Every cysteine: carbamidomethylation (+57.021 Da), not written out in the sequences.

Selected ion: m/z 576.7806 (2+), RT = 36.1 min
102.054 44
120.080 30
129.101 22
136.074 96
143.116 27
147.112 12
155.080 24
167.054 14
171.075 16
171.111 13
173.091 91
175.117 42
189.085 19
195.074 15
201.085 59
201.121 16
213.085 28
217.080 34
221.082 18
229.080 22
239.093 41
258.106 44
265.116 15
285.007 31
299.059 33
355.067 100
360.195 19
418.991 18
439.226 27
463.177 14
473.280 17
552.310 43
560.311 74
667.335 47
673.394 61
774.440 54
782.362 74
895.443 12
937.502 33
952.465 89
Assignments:
175.117  y1
439.226  y3
552.310  y4
667.335  y5
782.362  y6
895.443  y7
952.465  y8
201.085  b2
258.106  b3
173.091  a2
143.116  internal-GL-CO
171.111  internal-GL
265.116  internal-TY
102.054  imm E
136.074  imm Y
Candidate sequences:
#1 AEGLDDITYR 0.99
Matched intensity: 49% | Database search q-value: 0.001 | Order not fixed by the main ion series: A1-E2, T8-Y9

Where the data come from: enzyme=trypsin. Source instrument: Q Exactive HF-X.